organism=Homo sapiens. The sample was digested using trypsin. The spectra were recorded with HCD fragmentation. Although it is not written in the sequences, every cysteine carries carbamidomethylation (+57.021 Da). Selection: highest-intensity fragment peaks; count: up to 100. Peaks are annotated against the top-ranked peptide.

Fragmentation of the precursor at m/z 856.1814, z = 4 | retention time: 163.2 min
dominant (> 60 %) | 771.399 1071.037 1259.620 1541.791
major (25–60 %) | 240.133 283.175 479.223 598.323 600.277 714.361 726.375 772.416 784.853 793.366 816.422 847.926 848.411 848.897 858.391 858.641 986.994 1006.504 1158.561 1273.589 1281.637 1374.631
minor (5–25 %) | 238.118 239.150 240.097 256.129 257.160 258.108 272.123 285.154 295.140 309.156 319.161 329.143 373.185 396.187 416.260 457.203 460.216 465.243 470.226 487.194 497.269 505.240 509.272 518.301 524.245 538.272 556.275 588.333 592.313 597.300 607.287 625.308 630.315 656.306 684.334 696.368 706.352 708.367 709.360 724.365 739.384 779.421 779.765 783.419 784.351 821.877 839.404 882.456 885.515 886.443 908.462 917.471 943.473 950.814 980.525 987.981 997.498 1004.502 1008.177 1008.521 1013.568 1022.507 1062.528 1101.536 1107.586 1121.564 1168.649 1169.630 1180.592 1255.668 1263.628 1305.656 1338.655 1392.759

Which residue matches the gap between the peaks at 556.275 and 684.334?
Observed difference: 128.059. Matching residue: glutamine (Q). Residue mass: 128.059.

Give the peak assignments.
238.118 (int PAS-H2O), 240.133 (int PAA), 256.129 (int PAS), 272.123 (b3), 283.175 (int PGK), 285.154 (int QGV), 319.161 (y3), 329.143 (int AEQ), 457.203 (b5), 470.226 (int PAAET), 487.194 (int PASAC), 505.240 (y4), 538.272 (y10++), 556.275 (b6), 600.277 (int PASACI), 630.315 (y12++), 684.334 (b7), 714.361 (y21+++), 771.399 (y15++), 816.422 (y7), 917.471 (y8), 943.473 (y18++), 980.525 (b10), 986.994 (y19++), 1004.502 (y9), 1008.177 (y30+++), 1008.521 (y30+++ 13C), 1022.507 (y20++), 1062.528 (y21-NH3++), 1071.037 (y21++), 1121.564 (y22++), 1180.592 (b12), 1259.620 (y12), 1263.628 (b13-H2O), 1281.637 (b13), 1305.656 (y26++), 1541.791 (y15)

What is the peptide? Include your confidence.
AAEQGVQKPAAETPASACIPGKPSASTPTLWDGK - secure

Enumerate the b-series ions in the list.
b3, b5, b6, b7, b10, b12 and b13.

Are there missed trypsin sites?
None present.

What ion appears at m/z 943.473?
The peak at m/z 943.473 is the ion y18++, which here means the last 18 residues (ACIPGKPSASTPTLWDGK), charge 2+.